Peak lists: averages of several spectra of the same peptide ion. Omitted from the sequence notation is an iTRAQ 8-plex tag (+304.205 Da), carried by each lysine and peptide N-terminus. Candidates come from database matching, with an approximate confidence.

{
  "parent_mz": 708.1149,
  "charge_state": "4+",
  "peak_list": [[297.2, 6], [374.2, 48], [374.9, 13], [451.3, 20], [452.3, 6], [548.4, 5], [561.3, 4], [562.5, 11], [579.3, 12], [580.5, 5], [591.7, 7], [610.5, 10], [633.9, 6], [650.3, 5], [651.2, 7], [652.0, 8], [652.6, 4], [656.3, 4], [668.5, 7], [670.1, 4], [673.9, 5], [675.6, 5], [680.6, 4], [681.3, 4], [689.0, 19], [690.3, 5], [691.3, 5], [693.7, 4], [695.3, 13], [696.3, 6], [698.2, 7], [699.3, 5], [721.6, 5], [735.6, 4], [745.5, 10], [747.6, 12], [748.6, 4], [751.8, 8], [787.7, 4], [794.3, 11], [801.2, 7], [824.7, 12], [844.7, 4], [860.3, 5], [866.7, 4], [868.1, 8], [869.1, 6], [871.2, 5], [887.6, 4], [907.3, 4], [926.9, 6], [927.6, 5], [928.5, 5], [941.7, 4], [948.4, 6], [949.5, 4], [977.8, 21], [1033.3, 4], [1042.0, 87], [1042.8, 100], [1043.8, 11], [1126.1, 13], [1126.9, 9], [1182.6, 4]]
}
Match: SDMYFFSPEHPPLTEPAQK
Confidence: 99%
Runners-up: none close
Modifications: only the fixed ones | Calculated monoisotopic mass: 2828.4305 Da | Source protein: ATP-dependent Clp protease ATP-binding subunit CLPT1, chloroplastic (CLPT1, Q93WL3) | Residues: 151-169
Fragment annotation:
1042.0,b15^2
374.2,y4^2
977.8,b14^2 or y6
451.3,y1
1126.1,b17^2
747.6,y4
824.7,y12^2
579.3,y2
610.5,a3
868.1,y13^2
801.2,b4
948.4,b5
926.9,b13^2
452.3,y1 isotope
580.5,y2 isotope
650.3,y3
941.7,y14^2
949.5,b5 isotope
748.6,y4 isotope
561.3,y2-H2O
1182.6,b7

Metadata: This sample is of Arabidopsis thaliana origin. Precursor fragmentation: CID. Fragment tolerance: 0.5 m/z.